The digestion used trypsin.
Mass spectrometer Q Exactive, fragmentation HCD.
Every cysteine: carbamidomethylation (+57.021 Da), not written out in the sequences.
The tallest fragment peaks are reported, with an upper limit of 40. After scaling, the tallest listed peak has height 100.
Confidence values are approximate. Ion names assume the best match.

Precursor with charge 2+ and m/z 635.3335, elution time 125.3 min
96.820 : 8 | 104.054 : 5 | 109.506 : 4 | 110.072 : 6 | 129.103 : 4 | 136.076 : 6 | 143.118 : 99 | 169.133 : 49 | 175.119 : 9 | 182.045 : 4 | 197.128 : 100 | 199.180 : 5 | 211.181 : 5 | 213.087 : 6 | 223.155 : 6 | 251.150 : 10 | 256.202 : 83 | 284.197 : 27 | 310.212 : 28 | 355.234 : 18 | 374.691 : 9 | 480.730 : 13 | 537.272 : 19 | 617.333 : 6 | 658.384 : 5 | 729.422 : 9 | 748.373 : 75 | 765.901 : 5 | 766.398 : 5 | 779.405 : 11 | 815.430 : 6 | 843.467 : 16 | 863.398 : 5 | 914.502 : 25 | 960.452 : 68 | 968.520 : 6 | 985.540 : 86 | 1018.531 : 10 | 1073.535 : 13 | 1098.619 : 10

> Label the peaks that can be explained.
| m/z | ion |
|---|---|
| 175.12 | y1 |
| 748.37 | y6 |
| 374.69 | y6++ |
| 863.40 | y7 |
| 960.45 | y8 |
| 480.73 | y8++ |
| 1073.54 | y9 |
| 537.27 | y9++ |
| 197.13 | b2 |
| 310.21 | b3 |
| 169.13 | a2 |
| 213.09 | internal PD |

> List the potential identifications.
PVLPDPQFNSR
Confidence in the match: almost certain

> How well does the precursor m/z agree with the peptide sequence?
The m/z calculates to 635.3329, so the error is +0.9 ppm.

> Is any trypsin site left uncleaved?
None present.